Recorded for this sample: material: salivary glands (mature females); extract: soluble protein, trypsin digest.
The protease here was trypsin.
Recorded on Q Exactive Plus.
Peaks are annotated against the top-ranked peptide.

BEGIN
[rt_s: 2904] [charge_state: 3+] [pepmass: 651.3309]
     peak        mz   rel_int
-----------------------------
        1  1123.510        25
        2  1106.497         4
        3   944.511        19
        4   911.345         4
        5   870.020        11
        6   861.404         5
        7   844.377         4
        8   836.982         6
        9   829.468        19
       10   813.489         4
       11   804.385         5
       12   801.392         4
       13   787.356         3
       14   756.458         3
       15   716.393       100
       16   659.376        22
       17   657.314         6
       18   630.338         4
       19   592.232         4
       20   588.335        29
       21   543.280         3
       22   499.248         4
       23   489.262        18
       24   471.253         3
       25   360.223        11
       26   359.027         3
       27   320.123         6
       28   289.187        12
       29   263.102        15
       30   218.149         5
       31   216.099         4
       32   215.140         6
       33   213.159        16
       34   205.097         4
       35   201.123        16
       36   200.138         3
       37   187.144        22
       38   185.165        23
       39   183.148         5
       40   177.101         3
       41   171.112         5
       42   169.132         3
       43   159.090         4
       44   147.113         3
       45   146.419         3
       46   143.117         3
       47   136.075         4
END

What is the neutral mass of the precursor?
Mass (neutral) 1950.971 Da, computed as (m/z − 1.00728) × 3.

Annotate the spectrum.
y8 716.393
y6 588.335
b10 1123.510
a2 185.165
y7 659.376
y9 829.468
y10 944.511
y5 489.262
b2 213.159
y2-NH3 201.123
int. FD 263.102
y3 289.187
y4 360.223
int. GFD 320.123
b6 657.314
b8 861.404
y2 218.149
b7 804.385
int. LG 171.112
int. FG 205.097
b10-NH3 1106.497
int. SQ 216.099
b8-NH3 844.377
y5-H2O 471.253
b7-NH3 787.356
y1 147.113
int. LG-CO 143.117
b5 543.280
int. FG-CO 177.101
y2-H2O 200.138

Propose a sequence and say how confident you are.
LVSQDNFGFDLGAVEAAAK - firm, 99%

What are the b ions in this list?
b2, b5, b6, b7, b8 and b10.

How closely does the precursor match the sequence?
Expected m/z 651.3302; deviation +1.1 ppm.